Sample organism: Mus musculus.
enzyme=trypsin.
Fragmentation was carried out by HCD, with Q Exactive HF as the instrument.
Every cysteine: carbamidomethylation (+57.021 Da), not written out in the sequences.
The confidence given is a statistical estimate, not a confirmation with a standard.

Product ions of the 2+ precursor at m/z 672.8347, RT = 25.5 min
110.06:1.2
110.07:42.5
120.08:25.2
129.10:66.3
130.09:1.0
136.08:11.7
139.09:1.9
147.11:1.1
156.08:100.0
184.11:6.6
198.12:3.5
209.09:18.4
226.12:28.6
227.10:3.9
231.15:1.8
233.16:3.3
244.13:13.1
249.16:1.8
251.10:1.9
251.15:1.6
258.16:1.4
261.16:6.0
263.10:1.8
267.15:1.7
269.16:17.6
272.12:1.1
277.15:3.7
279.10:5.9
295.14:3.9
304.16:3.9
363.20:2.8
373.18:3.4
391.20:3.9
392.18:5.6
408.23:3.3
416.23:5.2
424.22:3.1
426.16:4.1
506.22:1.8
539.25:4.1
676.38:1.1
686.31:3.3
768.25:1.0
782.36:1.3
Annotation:
156.08 → y1
269.16 → y2
416.23 → y3
676.38 → y5
244.13 → b2
391.20 → b3
506.22 → b4
251.15 → y2-18
226.12 → b2-18
227.10 → b2-17
373.18 → b3-18
363.20 → a3
233.16 → internal LF-28
249.16 → internal YL-28
251.10 → internal DY-28
261.16 → internal LF
263.10 → internal FD
267.15 → internal FF-28
277.15 → internal YL
279.10 → internal DY
295.14 → internal FF
392.18 → internal DYL
408.23 → internal LFF
424.22 → internal YLF
426.16 → internal FDY
539.25 → internal FDYL
110.07 → imm(H)
120.08 → imm(F)
136.08 → imm(Y)
Leading candidate: DKFDYLFFIH
Confidence: 98%
Other candidates: -
PTMs: none
Formula: C68H89N13O16
Precursor mass error: -0.1 ppm
Matched intensity: 73%
Backbone bonds with an ion: 7 of 9
Protein's organism: Mus musculus
Observed mass: 1343.655 Da
Order not fixed by the main ion series: D1-K2, L6-F7